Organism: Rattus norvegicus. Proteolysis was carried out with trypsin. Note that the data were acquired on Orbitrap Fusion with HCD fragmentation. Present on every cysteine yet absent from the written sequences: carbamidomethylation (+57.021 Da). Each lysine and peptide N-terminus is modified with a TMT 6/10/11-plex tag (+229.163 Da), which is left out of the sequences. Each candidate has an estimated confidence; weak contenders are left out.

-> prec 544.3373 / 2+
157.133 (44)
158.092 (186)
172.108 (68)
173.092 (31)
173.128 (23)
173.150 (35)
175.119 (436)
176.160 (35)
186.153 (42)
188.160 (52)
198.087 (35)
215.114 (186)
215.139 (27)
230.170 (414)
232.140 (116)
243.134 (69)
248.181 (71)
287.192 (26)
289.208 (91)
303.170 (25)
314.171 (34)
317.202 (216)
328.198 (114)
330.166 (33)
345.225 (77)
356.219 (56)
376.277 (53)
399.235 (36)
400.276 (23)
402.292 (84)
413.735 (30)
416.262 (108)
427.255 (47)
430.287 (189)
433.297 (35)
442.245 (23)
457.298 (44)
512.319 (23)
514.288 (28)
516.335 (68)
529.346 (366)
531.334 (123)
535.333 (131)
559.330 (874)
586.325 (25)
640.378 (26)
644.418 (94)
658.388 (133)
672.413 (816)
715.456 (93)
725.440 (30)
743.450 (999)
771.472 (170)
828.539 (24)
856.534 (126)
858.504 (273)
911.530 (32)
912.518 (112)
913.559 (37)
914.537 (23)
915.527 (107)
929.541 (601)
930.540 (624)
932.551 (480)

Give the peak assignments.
[(158.092, "y1-17"), (175.119, "y1"), (215.114, "y2-17"), (215.139, "int(LE-28)"), (230.170, "cleaved tag"), (232.140, "y2"), (243.134, "int(LE)"), (289.208, "a1"), (314.171, "int(ELA)"), (317.202, "b1"), (328.198, "y3-17"), (345.225, "y3"), (356.219, "int(LEL)"), (399.235, "y4-17"), (402.292, "a2"), (416.262, "y4"), (427.255, "int(LELA)"), (430.287, "b2"), (512.319, "y5-17"), (529.346, "y5"), (531.334, "a3"), (535.333, "p-18^2"), (559.330, "b3"), (640.378, "y6-18"), (644.418, "a4"), (658.388, "y6"), (672.413, "b4"), (715.456, "a5"), (725.440, "b5-18"), (743.450, "b5"), (771.472, "y7"), (828.539, "a6"), (856.534, "b6"), (913.559, "b7")]

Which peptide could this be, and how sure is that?
SLELAIGR
Match probability: 99%
Runners-up: none